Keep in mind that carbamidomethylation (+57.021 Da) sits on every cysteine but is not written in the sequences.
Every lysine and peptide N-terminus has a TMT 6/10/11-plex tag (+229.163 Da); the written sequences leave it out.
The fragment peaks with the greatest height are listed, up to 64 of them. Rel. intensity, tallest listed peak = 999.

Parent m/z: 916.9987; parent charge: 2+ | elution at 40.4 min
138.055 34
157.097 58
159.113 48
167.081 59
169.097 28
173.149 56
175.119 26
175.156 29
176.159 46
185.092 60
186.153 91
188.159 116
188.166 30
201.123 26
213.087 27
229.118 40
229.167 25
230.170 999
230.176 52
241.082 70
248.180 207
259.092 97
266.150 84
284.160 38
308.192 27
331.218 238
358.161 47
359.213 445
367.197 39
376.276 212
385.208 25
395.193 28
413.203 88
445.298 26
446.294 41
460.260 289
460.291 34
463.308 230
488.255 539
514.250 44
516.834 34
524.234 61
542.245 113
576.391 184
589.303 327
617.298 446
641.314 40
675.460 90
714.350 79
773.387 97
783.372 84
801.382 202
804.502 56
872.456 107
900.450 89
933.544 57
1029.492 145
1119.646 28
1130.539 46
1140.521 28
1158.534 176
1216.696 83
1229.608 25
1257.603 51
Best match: EEEPSVEEVLSK (99%)
Mods: only the fixed ones; Formula: C74[13C]8H135N15[15N]2O29; Calculated monoisotopic mass: 1831.9821 Da; Precursor mass error: +0.4 ppm; Bonds covered: 11 of 11; Source protein: Adducin 2 (Add2, F8WFS9); Location: 652-663; Protein's organism: Rattus norvegicus; Observed mass: 1831.983 Da; Order taken from the database: none
Annotated peaks:
  157.097 int. PS-CO
  167.081 int. PS-H2O
  185.092 int. PS
  201.123 int. LS
  229.118 int. VE
  230.170 whole tag
  241.082 int. EE-H2O
  259.092 int. EE
  266.150 int. PSV-H2O
  284.160 int. PSV
  331.218 a1
  358.161 int. VEE
  359.213 b1
  376.276 y1
  413.203 int. EPSV
  445.298 y2-H2O
  460.260 a2
  463.308 y2
  488.255 b2
  542.245 int. PSVEE
  576.391 y3
  589.303 a3
  617.298 b3
  641.314 int. PSVEEV
  675.460 y4
  714.350 b4
  773.387 a5
  783.372 b5-H2O
  801.382 b5
  804.502 y5
  872.456 a6
  900.450 b6
  933.544 y6
  1029.492 b7
  1119.646 y8
  1130.539 a8
  1140.521 b8-H2O
  1158.534 b8
  1216.696 y9
  1229.608 a9
  1257.603 b9

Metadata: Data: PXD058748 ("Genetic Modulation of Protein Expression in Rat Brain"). Biological source: Rattus norvegicus. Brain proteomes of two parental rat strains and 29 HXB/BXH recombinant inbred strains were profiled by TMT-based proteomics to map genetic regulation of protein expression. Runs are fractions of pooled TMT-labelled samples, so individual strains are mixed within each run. Conditions of this sample: material: whole brain. Digested with trypsin. The measurements used Orbitrap Fusion as the mass spectrometer and HCD for fragmentation.